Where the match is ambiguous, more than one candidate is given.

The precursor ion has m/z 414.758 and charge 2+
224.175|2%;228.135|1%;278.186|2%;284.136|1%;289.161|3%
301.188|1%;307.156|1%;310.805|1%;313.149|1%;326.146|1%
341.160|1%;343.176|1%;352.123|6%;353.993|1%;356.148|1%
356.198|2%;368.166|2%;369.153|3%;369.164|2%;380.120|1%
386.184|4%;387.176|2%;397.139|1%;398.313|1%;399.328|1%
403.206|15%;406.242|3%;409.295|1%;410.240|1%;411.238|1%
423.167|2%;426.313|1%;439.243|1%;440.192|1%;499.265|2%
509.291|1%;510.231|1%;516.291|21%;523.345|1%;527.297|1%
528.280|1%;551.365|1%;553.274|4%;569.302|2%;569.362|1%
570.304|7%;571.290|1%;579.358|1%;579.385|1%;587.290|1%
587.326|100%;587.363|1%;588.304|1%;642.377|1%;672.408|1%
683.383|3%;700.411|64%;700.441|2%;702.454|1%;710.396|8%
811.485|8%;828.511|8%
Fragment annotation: y3 +GGR = 289.161, y4 +N = 403.206, y5 +L = 516.291, y6 +A = 587.326, y7 +L = 700.411, b4 = 426.313, y4-NH3 = 386.184, y5-NH3 = 499.265, y6-NH3 = 570.304, y7-NH3 = 683.383, b2-H2O = 224.175, b6-H2O = 579.358, a4 = 398.313, prec-NH3++ = 406.242, prec = 828.511, LN internal = 228.135
Possible sequences:
  KLALNGGR - 99%
Mods: none
Elemental formula: C35H65N13O10
Theoretical neutral mass: 827.4977 Da
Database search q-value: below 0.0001
Taxon: Brucella abortus
Observed mass: 827.501 Da

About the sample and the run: The biological material was derived from Brucella abortus. Sample conditions: material: cell lysate; extract: Strep-tag affinity pull-down of MpcA (MagStrep XT beads). The protein sample was treated with trypsin for digestion. The instrument in this experiment was timsTOF Pro.